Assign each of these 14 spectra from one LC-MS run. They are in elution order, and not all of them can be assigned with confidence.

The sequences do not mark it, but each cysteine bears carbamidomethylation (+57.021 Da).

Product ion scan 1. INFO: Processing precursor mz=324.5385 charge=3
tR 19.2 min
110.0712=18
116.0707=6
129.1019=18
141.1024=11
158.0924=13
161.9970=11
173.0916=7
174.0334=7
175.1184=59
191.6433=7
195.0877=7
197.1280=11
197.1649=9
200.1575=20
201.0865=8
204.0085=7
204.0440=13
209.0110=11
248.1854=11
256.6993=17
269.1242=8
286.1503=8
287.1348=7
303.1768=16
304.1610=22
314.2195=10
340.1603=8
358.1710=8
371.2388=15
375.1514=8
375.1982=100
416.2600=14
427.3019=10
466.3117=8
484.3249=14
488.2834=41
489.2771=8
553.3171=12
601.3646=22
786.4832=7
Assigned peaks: 175.1184 [y(1)] | 304.1610 [y(2)] | 375.1982 [y(3)] | 488.2834 [y(4)] | 601.3646 [y(5)] | 371.2388 [b(2)] | 484.3249 [b(3)] | 158.0924 [y(1)-NH3] | 286.1503 [y(2)-H2O] | 287.1348 [y(2)-NH3] | 358.1710 [y(3)-NH3] | 466.3117 [b(3)-H2O] | 173.0916 [AE-CO internal] | 201.0865 [AE internal]
Match: KK[GG]ILAER (0.85); or K[GG]KILAER (0.15)
Monoisotopic mass: 970.5924 Da
Bonds covered: 5 of 6

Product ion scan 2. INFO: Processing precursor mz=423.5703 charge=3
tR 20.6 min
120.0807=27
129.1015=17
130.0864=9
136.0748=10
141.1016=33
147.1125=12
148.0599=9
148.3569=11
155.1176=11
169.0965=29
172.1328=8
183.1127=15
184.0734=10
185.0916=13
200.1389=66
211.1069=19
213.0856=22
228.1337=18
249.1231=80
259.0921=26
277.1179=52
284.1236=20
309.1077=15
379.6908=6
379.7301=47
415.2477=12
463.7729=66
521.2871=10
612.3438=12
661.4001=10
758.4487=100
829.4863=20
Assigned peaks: 147.1125 [y(1)] | 661.4001 [y(5)] | 758.4487 [y(6)] | 379.7301 [y(6)^2] | 829.4863 [y(7)] | 415.2477 [y(7)^2] | 463.7729 [y(8)^2] | 521.2871 [y(9)^2] | 228.1337 [b(2)] | 129.1015 [y(1)-H2O] | 130.0864 [y(1)-NH3] | 211.1069 [b(2)-NH3] | 200.1389 [a(2)] | 141.1016 [PA-CO internal] | 169.0965 [PA internal] | 185.0916 [PS internal] | 213.0856 [DP internal] | 284.1236 [DPA internal] | 612.3438 [PSK[GG]GK internal]
Match: NLDPAPSK[GG]GKK (0.65); or NLDPAPSKGK[GG]K (0.35)

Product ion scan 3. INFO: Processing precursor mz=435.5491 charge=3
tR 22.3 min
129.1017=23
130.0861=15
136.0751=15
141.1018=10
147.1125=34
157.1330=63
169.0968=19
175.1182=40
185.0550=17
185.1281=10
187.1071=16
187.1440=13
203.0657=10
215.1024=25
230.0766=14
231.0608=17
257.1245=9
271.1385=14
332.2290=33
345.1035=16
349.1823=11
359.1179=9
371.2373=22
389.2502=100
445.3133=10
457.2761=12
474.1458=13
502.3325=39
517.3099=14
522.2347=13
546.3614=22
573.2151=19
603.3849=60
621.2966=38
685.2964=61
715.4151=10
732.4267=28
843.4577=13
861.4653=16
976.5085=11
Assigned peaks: 147.1125 [y(1)] | 389.2502 [y(2)] | 502.3325 [y(3)] | 603.3849 [y(4)] | 732.4267 [y(5)] | 861.4653 [y(6)] | 215.1024 [b(2)] | 573.2151 [b(5)] | 129.1017 [y(1)-H2O] | 130.0861 [y(1)-NH3] | 371.2373 [y(2)-H2O] | 843.4577 [y(6)-H2O] | 187.1071 [a(2)] | 345.1035 [DDN internal] | 359.1179 [DNE internal] | 457.2761 [TIK[GG] internal] | 474.1458 [DDNE internal]
Match: VDDNEETIK[GG]K (0.99)
Monoisotopic mass: 1303.6256 Da
Bonds covered: 7 of 9

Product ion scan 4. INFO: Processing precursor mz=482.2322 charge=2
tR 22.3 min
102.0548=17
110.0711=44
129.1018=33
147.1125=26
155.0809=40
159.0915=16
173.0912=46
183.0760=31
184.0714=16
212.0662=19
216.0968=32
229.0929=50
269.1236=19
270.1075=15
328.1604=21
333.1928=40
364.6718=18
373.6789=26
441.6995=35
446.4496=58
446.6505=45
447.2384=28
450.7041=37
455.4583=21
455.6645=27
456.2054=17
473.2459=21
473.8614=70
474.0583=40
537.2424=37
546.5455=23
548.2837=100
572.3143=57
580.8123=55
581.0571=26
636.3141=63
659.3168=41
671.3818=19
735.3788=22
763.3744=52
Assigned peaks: 147.1125 [y(1)] | 333.1928 [y(2)] | 447.2384 [y(3)] | 548.2837 [y(4)] | 763.3744 [y(6)] | 129.1018 [y(1)-H2O] | 659.3168 [y(5)-NH3] | 373.6789 [y(6)-NH3^2] | 183.0760 [b(2)-H2O] | 270.1075 [b(3)-H2O] | 102.0548 [a(1)] | 173.0912 [a(2)] | 159.0915 [immonium W]
Match: EASQTNWK (0.99)
Monoisotopic mass: 962.4458 Da
Bonds covered: 5 of 7

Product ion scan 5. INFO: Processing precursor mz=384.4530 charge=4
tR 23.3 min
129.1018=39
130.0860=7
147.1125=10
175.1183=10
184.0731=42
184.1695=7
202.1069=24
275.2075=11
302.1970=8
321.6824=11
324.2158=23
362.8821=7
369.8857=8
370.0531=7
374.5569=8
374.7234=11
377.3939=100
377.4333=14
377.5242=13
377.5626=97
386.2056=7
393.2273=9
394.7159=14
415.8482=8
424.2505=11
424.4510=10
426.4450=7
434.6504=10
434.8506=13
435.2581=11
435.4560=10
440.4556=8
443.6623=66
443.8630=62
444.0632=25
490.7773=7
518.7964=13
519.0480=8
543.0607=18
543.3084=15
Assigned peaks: 147.1125 [y(1)] | 275.2075 [y(2)] | 321.6824 [b(5)^2] | 386.2056 [b(6)^2] | 129.1018 [y(1)-H2O] | 130.0860 [y(1)-NH3]
Match: RKLEDECSELKK (0.90)
Monoisotopic mass: 1533.7821 Da
Bonds covered: 4 of 11

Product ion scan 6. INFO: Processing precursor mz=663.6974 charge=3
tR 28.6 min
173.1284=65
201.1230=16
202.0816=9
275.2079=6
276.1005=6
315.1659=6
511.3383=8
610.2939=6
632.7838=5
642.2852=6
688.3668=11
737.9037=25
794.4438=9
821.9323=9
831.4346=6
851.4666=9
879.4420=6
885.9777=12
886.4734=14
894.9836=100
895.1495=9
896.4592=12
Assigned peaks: 275.2079 [y(2)] | 511.3383 [y(4)] | 688.3668 [y(11)^2] | 737.9037 [y(12)^2] | 794.4438 [y(13)^2] | 851.4666 [y(14)^2] | 894.9836 [y(15)^2] | 201.1230 [b(2)] | 885.9777 [y(15)-H2O^2] | 886.4734 [y(15)-NH3^2] | 173.1284 [a(2)] | 202.0816 [SN internal] | 315.1659 [SNL internal]
Match: TVSNLVSENKYKDHVKK (0.90)
Monoisotopic mass: 1988.0691 Da
Bonds covered: 7 of 16

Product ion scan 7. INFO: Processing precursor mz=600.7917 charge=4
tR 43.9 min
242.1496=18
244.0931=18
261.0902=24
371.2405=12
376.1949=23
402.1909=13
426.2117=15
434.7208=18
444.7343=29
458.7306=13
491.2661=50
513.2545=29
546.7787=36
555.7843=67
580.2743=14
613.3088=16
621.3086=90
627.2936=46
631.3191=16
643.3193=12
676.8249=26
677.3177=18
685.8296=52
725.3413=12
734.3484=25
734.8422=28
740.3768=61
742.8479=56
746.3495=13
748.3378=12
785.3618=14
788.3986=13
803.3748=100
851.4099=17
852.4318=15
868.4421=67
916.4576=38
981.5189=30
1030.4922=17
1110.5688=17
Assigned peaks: 376.1949 [y(3)] | 513.2545 [y(4)] | 627.2936 [y(5)] | 740.3768 [y(6)] | 868.4421 [y(7)] | 434.7208 [y(7)^2] | 981.5189 [y(8)] | 491.2661 [y(8)^2] | 1110.5688 [y(9)] | 555.7843 [y(9)^2] | 621.3086 [y(10)^2] | 685.8296 [y(11)^2] | 742.8479 [y(12)^2] | 677.3177 [y(17)^3] | 371.2405 [b(2)] | 631.3191 [b(4)] | 803.3748 [b(6)] | 402.1909 [b(6)^2] | 916.4576 [b(7)] | 458.7306 [b(7)^2] | 1030.4922 [b(8)] | 580.2743 [b(9)^2] | 851.4099 [y(7)-NH3] | 426.2117 [y(7)-NH3^2] | 546.7787 [y(9)-H2O^2] | 676.8249 [y(11)-H2O^2] | 734.3484 [y(12)-NH3^2] | 613.3088 [b(4)-H2O] | 785.3618 [b(6)-H2O] | 242.1496 [IQ internal] | 244.0931 [NE internal] | 261.0902 [ME internal]
Match: KK[GG]MEGDLNEMEIQLNHSNR (0.65); or K[GG]KMEGDLNEMEIQLNHSNR (0.35)

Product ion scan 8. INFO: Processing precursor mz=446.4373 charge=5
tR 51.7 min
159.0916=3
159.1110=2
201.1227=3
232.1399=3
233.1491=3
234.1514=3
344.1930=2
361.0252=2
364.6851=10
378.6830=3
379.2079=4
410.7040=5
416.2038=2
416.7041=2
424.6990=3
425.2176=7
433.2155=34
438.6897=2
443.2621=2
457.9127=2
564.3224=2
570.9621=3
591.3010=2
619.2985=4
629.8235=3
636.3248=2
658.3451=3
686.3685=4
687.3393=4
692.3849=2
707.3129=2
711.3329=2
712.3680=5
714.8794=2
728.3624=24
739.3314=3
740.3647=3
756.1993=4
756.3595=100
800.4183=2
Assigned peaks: 232.1399 [y(2)] | 379.2079 [y(3)] | 658.3451 [y(9)^2] | 714.8794 [y(10)^2] | 344.1930 [b(3)] | 443.2621 [b(4)] | 687.3393 [b(6)] | 800.4183 [b(7)] | 159.0916 [immonium W]
Match: KQSVEDILK[GG]DHWQKFGR (0.55); or KQSVEDILKDHWQK[GG]FGR (0.35)

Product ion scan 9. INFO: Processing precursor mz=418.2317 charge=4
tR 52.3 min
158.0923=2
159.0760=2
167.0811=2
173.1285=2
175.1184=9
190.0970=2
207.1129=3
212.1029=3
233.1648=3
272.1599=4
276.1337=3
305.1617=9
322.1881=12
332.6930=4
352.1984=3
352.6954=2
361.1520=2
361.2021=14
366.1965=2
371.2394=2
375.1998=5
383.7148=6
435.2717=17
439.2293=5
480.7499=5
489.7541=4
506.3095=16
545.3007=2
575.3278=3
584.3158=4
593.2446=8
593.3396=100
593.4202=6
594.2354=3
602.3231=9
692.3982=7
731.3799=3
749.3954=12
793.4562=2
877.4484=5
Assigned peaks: 175.1184 [y(1)] | 322.1881 [y(2)] | 435.2717 [y(3)] | 506.3095 [y(4)] | 593.3396 [y(5)] | 692.3982 [y(6)] | 793.4562 [y(7)] | 371.2394 [b(2)] | 602.3231 [b(5)] | 749.3954 [b(6)] | 375.1998 [b(6)^2] | 877.4484 [b(7)] | 439.2293 [b(7)^2] | 489.7541 [b(8)^2] | 158.0923 [y(1)-NH3] | 305.1617 [y(2)-NH3] | 575.3278 [y(5)-H2O] | 584.3158 [b(5)-H2O] | 731.3799 [b(6)-H2O] | 366.1965 [b(6)-H2O^2] | 480.7499 [b(8)-H2O^2] | 159.0760 [SA internal] | 272.1599 [SAL internal] | 276.1337 [FQ internal]
Match: KK[GG]GSSFQTVSALFR (0.85); or K[GG]KGSSFQTVSALFR (0.15)
Monoisotopic mass: 1668.8948 Da
Bonds covered: 10 of 13

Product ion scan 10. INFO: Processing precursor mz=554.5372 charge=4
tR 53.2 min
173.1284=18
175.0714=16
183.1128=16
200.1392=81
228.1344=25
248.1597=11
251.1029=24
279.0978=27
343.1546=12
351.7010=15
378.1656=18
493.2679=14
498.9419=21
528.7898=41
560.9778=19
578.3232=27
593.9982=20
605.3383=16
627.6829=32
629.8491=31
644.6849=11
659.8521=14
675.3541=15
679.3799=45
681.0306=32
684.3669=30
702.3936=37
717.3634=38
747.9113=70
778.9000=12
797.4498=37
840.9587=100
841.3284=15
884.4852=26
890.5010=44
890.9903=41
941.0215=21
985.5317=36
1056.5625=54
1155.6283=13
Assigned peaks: 605.3383 [y(5)] | 702.3936 [y(6)] | 351.7010 [y(6)^2] | 629.8491 [y(11)^2] | 679.3799 [y(12)^2] | 747.9113 [y(13)^2] | 498.9419 [y(13)^3] | 797.4498 [y(14)^2] | 840.9587 [y(15)^2] | 560.9778 [y(15)^3] | 890.5010 [y(16)^2] | 593.9982 [y(16)^3] | 941.0215 [y(17)^2] | 627.6829 [y(17)^3] | 681.0306 [y(18)^3] | 175.0714 [b(2)]
Match: SSCTVSVHVSDRVVPPSFVR (0.99)
Monoisotopic mass: 2214.1215 Da
Bonds covered: 10 of 19
Likely interfering peptide: NLDYVATSIHEAVTK (3+), giving 228.1344 [b(2)] | 248.1597 [y(2)] | 684.3669 [y(6)] | 884.4852 [y(8)] | 985.5317 [y(9)] | 1056.5625 [y(10)]

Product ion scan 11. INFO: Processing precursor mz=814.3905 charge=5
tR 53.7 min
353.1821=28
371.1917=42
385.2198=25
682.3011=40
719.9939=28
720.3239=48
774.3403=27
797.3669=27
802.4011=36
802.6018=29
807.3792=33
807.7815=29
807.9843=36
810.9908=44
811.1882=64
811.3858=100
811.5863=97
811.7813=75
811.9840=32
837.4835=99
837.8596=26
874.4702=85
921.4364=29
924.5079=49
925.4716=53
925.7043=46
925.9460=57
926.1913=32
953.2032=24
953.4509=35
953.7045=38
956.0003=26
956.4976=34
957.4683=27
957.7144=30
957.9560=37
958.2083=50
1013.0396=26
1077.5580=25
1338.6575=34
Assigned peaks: 385.2198 [y(3)] | 837.4835 [y(7)] | 924.5079 [y(8)] | 1338.6575 [y(12)] | 874.4702 [y(16)^2] | 956.0003 [y(17)^2] | 371.1917 [b(3)] | 682.3011 [b(17)^3] | 719.9939 [b(18)^3] | 774.3403 [b(19)^3] | 353.1821 [b(3)-H2O] | 810.9908 [p-NH3^5] | 720.3239 [b(18)^3 M+1] | 811.1882 [p-NH3^5 M+1] | 811.3858 [p-NH3^5 M+2] | 811.5863 [p-NH3^5 M+3] | 956.4976 [y(17)^2 M+1]
Match: [Acetyl]-AKEWGYASHNGPDHWHELYPIAKGDNQSPIELHTK (0.60)

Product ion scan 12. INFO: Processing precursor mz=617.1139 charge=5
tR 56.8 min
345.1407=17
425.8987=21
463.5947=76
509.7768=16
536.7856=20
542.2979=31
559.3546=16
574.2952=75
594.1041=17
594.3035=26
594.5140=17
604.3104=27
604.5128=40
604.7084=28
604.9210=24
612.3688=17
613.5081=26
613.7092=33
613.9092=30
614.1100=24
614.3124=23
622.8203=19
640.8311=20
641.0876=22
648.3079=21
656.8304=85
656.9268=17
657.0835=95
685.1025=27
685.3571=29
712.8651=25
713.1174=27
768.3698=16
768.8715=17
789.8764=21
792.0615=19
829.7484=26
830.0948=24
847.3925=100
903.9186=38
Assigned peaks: 509.7768 [y(8)^2] | 574.2952 [y(9)^2] | 425.8987 [y(10)^3] | 463.5947 [y(11)^3] | 792.0615 [y(20)^3] | 829.7484 [y(21)^3] | 594.1041 [y(25)^5] | 345.1407 [b(3)] | 789.8764 [b(14)^2] | 847.3925 [b(15)^2] | 903.9186 [b(16)^2] | 542.2979 [y(4)-NH3] | 604.3104 [p-CH4SO^5] | 613.5081 [p-H2O^5] | 613.7092 [p-NH3^5] | 594.3035 [y(25)^5 M+1] | 604.5128 [p-CH4SO^5 M+1] | 604.7084 [p-CH4SO^5 M+2] | 613.9092 [p-NH3^5 M+1] | 614.1100 [p-NH3^5 M+2] | 614.3124 [p-NH3^5 M+3]
Match: DTQLHLDDALRGQDDLKEQLAM[Oxidation]VERR (0.90)
Monoisotopic mass: 3080.5309 Da
Bonds covered: 9 of 25

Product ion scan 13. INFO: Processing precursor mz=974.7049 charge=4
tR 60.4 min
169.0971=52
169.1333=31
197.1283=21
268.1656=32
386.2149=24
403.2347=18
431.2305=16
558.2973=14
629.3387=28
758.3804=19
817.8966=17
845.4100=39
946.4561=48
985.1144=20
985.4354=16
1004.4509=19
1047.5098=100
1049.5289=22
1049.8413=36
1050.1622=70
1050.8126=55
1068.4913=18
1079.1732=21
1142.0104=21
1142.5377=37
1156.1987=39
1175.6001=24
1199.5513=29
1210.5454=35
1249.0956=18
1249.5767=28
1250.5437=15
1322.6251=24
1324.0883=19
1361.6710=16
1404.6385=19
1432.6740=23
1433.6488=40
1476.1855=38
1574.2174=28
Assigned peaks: 386.2149 [y(3)] | 558.2973 [y(5)] | 629.3387 [y(6)] | 758.3804 [y(7)] | 845.4100 [y(8)] | 946.4561 [y(9)] | 1047.5098 [y(10)] | 1175.6001 [y(11)] | 1361.6710 [y(12)] | 817.8966 [y(15)^2] | 1004.4509 [y(18)^2] | 1068.4913 [y(19)^2] | 1142.0104 [y(20)^2] | 1199.5513 [y(21)^2] | 1249.0956 [y(22)^2] | 1322.6251 [y(23)^2] | 1432.6740 [y(25)^2] | 1476.1855 [y(26)^2] | 1574.2174 [y(28)^2] | 1049.8413 [y(28)^3] | 169.0971 [b(2)] | 268.1656 [b(3)] | 431.2305 [b(4)] | 403.2347 [a(4)] | 169.1333 [PV-CO internal] | 197.1283 [PV internal]
Match: APVYSGSSPVSGYFVDFKEEDSGEWKTTSEAATPNR (0.99)
Monoisotopic mass: 3894.7861 Da
Bonds covered: 22 of 35

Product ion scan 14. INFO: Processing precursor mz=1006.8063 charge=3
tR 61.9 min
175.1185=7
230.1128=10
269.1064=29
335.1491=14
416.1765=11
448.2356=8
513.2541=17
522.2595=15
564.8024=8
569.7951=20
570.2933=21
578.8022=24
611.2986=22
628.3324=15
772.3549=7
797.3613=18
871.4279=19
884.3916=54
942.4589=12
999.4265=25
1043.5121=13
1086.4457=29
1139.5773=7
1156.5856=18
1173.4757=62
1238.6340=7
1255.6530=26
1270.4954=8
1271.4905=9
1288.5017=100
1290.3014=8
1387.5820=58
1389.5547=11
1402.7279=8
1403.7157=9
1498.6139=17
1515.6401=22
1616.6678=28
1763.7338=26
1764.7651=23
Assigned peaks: 175.1185 [y(1)] | 335.1491 [y(2)] | 448.2356 [y(3)] | 611.2986 [y(4)] | 797.3613 [y(6)] | 884.3916 [y(7)] | 999.4265 [y(8)] | 1086.4457 [y(9)] | 1173.4757 [y(10)] | 1288.5017 [y(11)] | 1387.5820 [y(12)] | 1515.6401 [y(13)] | 1616.6678 [y(14)] | 1763.7338 [y(15)] | 269.1064 [b(2)] | 416.1765 [b(3)] | 772.3549 [b(6)] | 871.4279 [b(7)] | 942.4589 [b(8)] | 1043.5121 [b(9)] | 522.2595 [b(9)^2] | 1156.5856 [b(10)] | 578.8022 [b(10)^2] | 1255.6530 [b(11)] | 628.3324 [b(11)^2] | 1402.7279 [b(12)] | 1270.4954 [y(11)-H2O] | 1271.4905 [y(11)-NH3] | 1498.6139 [y(13)-NH3] | 513.2541 [b(9)-H2O^2] | 1139.5773 [b(10)-NH3] | 569.7951 [b(10)-H2O^2] | 570.2933 [b(10)-NH3^2] | 1238.6340 [b(11)-NH3] | 230.1128 [TQ internal]
Match: MHFKNNVATLVFTQVDSSDSGEYICR (0.99)
Monoisotopic mass: 3017.4011 Da
Bonds covered: 21 of 25

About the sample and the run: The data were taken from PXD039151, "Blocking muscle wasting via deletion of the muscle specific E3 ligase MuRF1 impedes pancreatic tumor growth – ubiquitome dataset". Organism of origin: Mus musculus. Sample details: material: tibialis anterior muscle (pooled); extract: diGly (K-ε-GG) ubiquitin remnant peptide enrichment. Protease for the digest: trypsin. Fragmentation: HCD; instrument: Orbitrap Fusion Lumos.